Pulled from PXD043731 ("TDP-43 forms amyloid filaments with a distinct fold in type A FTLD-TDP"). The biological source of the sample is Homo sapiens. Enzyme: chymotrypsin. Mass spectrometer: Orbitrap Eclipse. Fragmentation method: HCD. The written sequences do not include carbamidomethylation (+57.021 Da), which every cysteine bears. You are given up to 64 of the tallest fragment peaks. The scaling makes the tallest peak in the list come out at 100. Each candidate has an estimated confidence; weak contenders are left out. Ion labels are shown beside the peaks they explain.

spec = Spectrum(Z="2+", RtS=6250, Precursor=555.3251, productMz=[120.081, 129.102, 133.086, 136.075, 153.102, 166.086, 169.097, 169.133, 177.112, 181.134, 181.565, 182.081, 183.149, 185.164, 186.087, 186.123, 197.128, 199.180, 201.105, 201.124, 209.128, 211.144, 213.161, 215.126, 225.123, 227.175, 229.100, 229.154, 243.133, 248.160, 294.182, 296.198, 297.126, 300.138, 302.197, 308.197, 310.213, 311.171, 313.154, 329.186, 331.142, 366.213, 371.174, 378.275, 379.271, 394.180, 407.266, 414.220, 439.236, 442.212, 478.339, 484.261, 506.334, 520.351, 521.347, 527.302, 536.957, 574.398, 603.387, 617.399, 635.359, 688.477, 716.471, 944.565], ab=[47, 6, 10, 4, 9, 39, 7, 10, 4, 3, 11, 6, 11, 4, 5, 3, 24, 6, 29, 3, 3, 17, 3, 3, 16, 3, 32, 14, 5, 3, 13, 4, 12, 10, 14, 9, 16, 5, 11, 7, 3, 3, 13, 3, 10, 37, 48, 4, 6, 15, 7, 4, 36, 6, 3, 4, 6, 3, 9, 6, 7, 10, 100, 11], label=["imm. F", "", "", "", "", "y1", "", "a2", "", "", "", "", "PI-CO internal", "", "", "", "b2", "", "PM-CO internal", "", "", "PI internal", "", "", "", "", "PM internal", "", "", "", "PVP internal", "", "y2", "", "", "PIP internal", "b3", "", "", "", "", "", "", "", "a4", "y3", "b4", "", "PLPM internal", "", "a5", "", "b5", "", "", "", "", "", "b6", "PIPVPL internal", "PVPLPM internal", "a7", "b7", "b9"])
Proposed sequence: VPIPVPLPMF
Match probability: 98%
PTMs: none
Precursor mass error: +0.2 ppm
Share of listed intensity explained: 69%
Backbone bonds with an ion: 8 of 9
Precursor neutral mass: 1108.636 Da
Order not shown by the fragments: V1-P2